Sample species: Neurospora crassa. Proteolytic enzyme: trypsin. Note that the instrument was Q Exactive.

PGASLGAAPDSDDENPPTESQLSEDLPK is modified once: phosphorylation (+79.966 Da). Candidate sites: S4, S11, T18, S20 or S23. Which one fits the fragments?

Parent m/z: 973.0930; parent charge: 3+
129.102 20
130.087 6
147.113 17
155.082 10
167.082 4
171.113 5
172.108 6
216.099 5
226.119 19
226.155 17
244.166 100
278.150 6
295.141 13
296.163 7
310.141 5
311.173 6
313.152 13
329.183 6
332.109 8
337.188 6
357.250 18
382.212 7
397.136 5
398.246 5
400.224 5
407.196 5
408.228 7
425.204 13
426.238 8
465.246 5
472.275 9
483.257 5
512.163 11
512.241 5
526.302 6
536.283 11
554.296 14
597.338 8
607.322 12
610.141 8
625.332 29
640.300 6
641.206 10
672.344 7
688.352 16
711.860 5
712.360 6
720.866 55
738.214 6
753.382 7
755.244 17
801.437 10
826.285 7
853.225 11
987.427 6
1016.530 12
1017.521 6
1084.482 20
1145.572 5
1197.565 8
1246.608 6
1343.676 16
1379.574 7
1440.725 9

The observation of b_4 at 313.152, b_7 at 554.296 and b_8 at 625.332 is consistent with S11 and inconsistent with S4. There is a fit between y_13(2+) at 720.866, y_12 at 1343.676 and y_13 at 1440.725 and S11, and none between y_13(2+) at 720.866, y_12 at 1343.676 and y_13 at 1440.725 and T18. Judged by y_13(2+) at 720.866, y_9 at 1016.530 and y_12 at 1343.676, the fit is to S11 and not to S20. Site = S11; peptide = PGASLGAAPDS(+79.97)DDENPPTESQLSEDLPK.

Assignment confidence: confident
Fragment annotation: 244.166 y_2, 720.866 y_13(2+), 625.332 b_8, 129.102 y_1-H2O, 226.119 b_3, 357.250 y_3, 226.155 y_2-H2O, 147.113 y_1, 1343.676 y_12, 688.352 y_6, 554.296 b_7, 425.204 internal-PPTE, 313.152 b_4, 295.141 b_4-H2O, 1016.530 y_9, 607.322 b_8-H2O, 536.283 b_7-H2O, 155.082 b_2, 801.437 y_7, 1440.725 y_13, 472.275 y_4, 597.338 a_8, 426.238 b_5, 610.141 internal-PDS(+79.97)DD, 332.109 internal-SED, 296.163 internal-PPT, 408.228 b_5-H2O, 672.344 y_12(2+), 1379.574 b_15-H3PO4, 526.302 a_7, 278.150 internal-PPT-H2O, 712.360 y_13-H2O(2+) iso1, 130.087 y_1-NH3, 329.183 internal-SQL, 311.173 internal-SQL-H2O, 1246.608 y_11, 216.099 internal-SQ, 1145.572 y_10, 171.113 internal-LG, 711.860 y_13-H2O(2+), 483.257 b_6